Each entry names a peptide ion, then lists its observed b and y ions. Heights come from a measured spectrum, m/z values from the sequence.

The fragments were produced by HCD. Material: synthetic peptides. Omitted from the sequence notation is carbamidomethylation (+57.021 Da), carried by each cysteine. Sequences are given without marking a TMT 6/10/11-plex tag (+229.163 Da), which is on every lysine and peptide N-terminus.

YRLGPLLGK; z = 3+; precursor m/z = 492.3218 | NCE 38
-----
    273.694 20 y_3(2+)
    275.171 160 b_2(2+)
    360.224 90 b_4(2+)
    376.276 150 y_1
    378.763 20 y_5(2+)
    393.234 40 b_1
    408.750 90 b_5(2+)
    433.297 999 y_2
    465.292 140 b_6(2+)
    521.834 70 b_7(2+)
    541.866 40 y_8(2+)
    546.381 609 y_3
    549.335 30 b_2
    550.345 40 b_8(2+)
    719.440 20 b_4
    756.518 100 y_5
    813.540 80 y_6
    926.624 40 y_7
    929.577 50 b_6
    1042.661 20 b_7
    1099.682 20 b_8
-----

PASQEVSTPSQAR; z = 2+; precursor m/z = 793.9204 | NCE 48
-----
    175.119 999 y_1
    246.156 230 y_2
    327.223 90 b_1
    330.177 40 y_6(2+)
    374.215 120 y_3
    398.260 629 b_2
    461.247 50 y_4
    485.292 400 b_3
    558.299 480 y_5
    613.351 450 b_4
    659.347 100 y_6
    742.393 809 b_5
    746.379 120 y_7
    841.462 200 b_6
    845.448 140 y_8
    928.494 100 b_7
    974.490 50 y_9
    1029.541 20 b_8
    1102.549 30 y_10
    1189.581 40 y_11
    1260.618 30 y_12
    1412.722 30 b_12
-----

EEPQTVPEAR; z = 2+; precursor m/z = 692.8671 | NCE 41
-----
    175.119 500 y_1
    246.156 999 y_2
    359.213 589 b_1
    375.199 20 y_3
    472.251 350 y_4
    488.255 799 b_2
    571.320 120 y_5
    585.308 80 b_3
    672.367 110 y_6
    713.367 280 b_4
    800.426 40 y_7
    814.414 440 b_5
    897.479 939 y_8
    913.483 210 b_6
    1026.521 190 y_9
    1139.578 80 b_8
    1210.615 70 b_9
-----

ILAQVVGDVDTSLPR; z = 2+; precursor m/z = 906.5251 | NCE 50
-----
    175.119 420 y_1
    272.172 380 y_2
    343.254 999 b_1
    385.256 60 y_3
    456.338 649 b_2
    472.288 70 y_4
    527.375 480 b_3
    573.336 350 y_5
    655.434 529 b_4
    688.362 20 y_6
    754.502 180 b_5
    787.431 70 y_7
    853.571 20 b_6
    959.479 10 y_9
    1025.619 30 b_8
-----

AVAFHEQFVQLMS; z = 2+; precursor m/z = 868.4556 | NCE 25
-----
    237.090 20 y_2
    400.276 10 b_2
    442.745 10 b_6(2+)
    471.313 10 b_3
    478.233 50 y_4
    506.774 120 b_7(2+)
    580.309 250 b_8(2+)
    618.381 30 b_4
    629.843 350 b_9(2+)
    693.872 989 b_10(2+)
    750.414 999 b_11(2+)
    755.440 40 b_5
    815.934 270 b_12(2+)
    884.483 40 b_6
    1012.541 30 b_7
    1159.610 40 b_8
    1258.678 70 b_9
-----